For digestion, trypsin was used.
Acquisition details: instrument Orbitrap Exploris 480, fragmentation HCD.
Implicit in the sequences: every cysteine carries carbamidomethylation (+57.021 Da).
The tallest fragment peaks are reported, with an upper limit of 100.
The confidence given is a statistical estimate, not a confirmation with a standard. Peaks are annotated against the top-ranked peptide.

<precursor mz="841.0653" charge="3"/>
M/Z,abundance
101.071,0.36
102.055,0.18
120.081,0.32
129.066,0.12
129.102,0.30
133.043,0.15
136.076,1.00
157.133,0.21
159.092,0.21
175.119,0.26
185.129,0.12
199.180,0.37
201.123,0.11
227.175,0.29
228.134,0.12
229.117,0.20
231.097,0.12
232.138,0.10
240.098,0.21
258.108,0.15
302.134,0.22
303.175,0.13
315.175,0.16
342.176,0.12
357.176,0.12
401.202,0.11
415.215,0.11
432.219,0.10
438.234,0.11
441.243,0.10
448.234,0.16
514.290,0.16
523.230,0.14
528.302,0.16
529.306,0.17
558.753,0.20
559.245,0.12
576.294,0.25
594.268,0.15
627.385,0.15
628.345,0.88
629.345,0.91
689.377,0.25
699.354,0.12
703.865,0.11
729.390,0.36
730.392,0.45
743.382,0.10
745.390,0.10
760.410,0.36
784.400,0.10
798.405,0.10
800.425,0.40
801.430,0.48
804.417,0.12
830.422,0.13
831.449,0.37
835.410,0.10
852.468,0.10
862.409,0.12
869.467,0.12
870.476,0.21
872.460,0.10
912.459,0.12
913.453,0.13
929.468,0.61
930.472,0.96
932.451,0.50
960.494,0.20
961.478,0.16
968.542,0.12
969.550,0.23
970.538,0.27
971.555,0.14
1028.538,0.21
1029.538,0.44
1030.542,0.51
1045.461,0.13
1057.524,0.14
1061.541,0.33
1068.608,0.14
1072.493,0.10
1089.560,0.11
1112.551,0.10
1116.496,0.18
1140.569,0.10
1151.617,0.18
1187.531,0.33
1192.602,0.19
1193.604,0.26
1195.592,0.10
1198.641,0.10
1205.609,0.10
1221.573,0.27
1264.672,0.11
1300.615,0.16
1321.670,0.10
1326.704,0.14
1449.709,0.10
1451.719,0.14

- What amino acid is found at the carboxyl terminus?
  R = arginine.

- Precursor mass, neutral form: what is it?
  In daltons, 2520.174, from (m/z − 1.00728) × 3.

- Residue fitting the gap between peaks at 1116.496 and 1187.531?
  Gap: 71.035 | Match: alanine (A) | Residue mass: 71.037

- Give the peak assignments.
  y1 = 175.119; y3 = 448.234; y4 = 576.294; y5 = 689.377; y6 = 760.410; y7 = 831.449; y8 = 960.494; y9 = 1061.541; y10 = 1221.573; b10 = 1045.461; b10++ = 523.230; b11 = 1116.496; b11++ = 558.753; b12 = 1187.531; b12++ = 594.268; b13 = 1300.615; y6-NH3 = 743.382; int(TEA) = 302.134; Imm-Q = 101.071; Imm-E = 102.055; Imm-C(cam) = 133.043; Imm-Y = 136.076

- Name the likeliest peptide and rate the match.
  DTHGYVGSDLAALCTEAALQCIR [0.99]

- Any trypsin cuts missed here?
  None present.

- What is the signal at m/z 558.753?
  m/z 558.753 corresponds to b11++, i.e. the first 11 residues (DTHGYVGSDLA), charge 2+.

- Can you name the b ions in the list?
  b10, b11, b12 and b13.